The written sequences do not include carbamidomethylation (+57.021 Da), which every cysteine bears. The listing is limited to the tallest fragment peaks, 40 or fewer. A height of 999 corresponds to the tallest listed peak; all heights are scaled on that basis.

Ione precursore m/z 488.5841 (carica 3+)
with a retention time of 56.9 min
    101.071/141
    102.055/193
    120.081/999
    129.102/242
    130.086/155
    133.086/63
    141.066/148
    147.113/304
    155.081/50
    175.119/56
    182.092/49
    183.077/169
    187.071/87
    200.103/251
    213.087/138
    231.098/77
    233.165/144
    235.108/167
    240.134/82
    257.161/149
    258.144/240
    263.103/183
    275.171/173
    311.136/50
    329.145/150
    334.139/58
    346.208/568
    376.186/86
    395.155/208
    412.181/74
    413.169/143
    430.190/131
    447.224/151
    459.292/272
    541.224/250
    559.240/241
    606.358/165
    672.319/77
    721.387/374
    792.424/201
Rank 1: QAETEIADFIAQK (confidence 0.99)
Monoisotopic mass: 1462.7304 Da | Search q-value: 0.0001 | Protein: Protein GnsA (gnsA, P0AC92) | Protein positions: 9-21 | Observed mass: 1462.730 Da
Assigned peaks:
| m/z | ion |
|---|---|
| 101.071 | a(1) |
| 102.055 | imm. E |
| 120.081 | imm. F |
| 129.102 | y(1)-H2O |
| 130.086 | y(1)-NH3 |
| 147.113 | y(1) |
| 182.092 | b(2)-H2O |
| 183.077 | b(2)-NH3 |
| 187.071 | int(AD) |
| 200.103 | b(2) |
| 213.087 | int(ET-H2O) |
| 231.098 | int(ET) |
| 235.108 | int(DF-CO) |
| 257.161 | y(2)-H2O |
| 258.144 | y(2)-NH3 |
| 263.103 | int(DF) |
| 275.171 | y(2) |
| 311.136 | b(3)-H2O |
| 329.145 | b(3) |
| 334.139 | int(ADF) |
| 346.208 | y(3) |
| 376.186 | int(DFI) |
| 412.181 | b(4)-H2O |
| 413.169 | b(4)-NH3 |
| 430.190 | b(4) |
| 447.224 | int(IADF) |
| 459.292 | y(4) |
| 541.224 | b(5)-H2O |
| 559.240 | b(5) |
| 606.358 | y(5) |
| 672.319 | b(6) |
| 721.387 | y(6) |
| 792.424 | y(7) |

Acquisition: This one is from Escherichia coli. Recorded for this sample: run type: fraction series; material: cells; pool: peptides of all growth temperatures (37°C and 42°C); extract: high pH reversed-phase peptide fraction. The proteins underwent trypsin digestion. Source instrument: Q Exactive.